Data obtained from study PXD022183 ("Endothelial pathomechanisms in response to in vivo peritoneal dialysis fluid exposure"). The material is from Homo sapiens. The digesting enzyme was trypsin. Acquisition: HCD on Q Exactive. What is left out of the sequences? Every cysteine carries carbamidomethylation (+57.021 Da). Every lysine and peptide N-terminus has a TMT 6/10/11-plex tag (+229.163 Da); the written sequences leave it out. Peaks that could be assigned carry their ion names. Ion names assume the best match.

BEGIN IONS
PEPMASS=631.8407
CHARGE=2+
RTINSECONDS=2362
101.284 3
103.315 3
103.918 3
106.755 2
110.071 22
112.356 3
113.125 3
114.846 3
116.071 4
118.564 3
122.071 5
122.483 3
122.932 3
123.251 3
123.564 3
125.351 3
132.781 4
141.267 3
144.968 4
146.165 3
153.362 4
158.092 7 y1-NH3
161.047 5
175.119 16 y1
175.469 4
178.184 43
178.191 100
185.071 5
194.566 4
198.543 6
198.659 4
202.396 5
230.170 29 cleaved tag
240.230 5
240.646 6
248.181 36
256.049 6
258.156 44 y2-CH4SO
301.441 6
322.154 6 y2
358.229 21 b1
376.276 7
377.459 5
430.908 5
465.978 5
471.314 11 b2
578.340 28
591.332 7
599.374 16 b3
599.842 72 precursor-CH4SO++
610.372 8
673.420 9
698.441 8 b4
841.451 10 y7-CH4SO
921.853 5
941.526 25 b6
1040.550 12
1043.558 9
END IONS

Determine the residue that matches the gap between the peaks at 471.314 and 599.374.
The gap equals 128.060 and corresponds to glutamine (Q), which has a residue mass of 128.059.

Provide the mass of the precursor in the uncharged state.
1261.667 Da, calculated as (m/z − 1.00728) × 2.

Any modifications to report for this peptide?
Yes, specifically oxidation on M7.

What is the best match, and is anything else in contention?
QLQVQDM(ox)R (prob. 99%)

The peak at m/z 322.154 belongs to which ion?
m/z 322.154 = y2; the last 2 residues (MR), charge 1+.

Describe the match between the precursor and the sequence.
Calculation gives m/z 631.8399, hence an error of +1.3 ppm.

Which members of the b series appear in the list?
b1, b2, b3, b4 and b6.